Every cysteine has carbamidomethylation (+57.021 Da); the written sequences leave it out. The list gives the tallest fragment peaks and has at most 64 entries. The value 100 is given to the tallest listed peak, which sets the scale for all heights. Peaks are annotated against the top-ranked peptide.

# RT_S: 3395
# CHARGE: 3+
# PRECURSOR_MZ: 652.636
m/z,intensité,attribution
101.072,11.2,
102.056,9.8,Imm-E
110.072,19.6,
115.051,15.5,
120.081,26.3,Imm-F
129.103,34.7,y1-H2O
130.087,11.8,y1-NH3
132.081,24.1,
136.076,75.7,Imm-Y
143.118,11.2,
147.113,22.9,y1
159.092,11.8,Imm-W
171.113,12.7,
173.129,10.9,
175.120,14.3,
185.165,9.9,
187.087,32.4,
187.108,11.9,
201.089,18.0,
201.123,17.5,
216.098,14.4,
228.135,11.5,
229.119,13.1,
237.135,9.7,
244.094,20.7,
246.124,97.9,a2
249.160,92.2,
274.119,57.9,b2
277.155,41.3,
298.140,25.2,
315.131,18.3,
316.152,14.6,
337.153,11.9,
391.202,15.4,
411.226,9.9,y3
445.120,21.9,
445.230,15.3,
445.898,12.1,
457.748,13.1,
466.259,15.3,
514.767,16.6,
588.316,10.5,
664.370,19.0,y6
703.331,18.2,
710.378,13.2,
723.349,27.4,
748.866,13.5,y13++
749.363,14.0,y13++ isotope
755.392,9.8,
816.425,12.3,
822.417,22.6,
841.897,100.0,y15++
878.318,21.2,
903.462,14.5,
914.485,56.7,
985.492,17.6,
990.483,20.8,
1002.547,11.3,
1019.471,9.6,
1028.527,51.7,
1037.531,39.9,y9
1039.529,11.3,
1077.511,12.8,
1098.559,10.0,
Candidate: SWGENCGKPEFPGVYTK
P(correct): 90%
Next best: none in contention
PTMs: only the fixed ones | Monoisotopic mass: 1954.8883 Da | Explained intensity: 37% | Protein: Complement factor I (CFI, P05156) | Cleavage: one end was not made by the enzyme | Order not fixed by the main ion series: S1-W2, G3-E4, N5-K8, P9-F11, P12-V14, Y15-T16

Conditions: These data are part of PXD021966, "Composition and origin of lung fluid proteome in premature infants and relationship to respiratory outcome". The sample was sourced from Homo sapiens. Global proteomics of tracheal aspirate and plasma from intubated extremely premature infants with lung injury, to find the composition and origin of lung fluid proteins and candidate biomarkers of later respiratory outcome. This deposit contains tracheal aspirate and plasma runs from different infants. The sample: material: tracheal aspirate; clinical group: intubated premature infant with lung injury. Digestion was done with trypsin. Instrument: Q Exactive (fragmentation by HCD).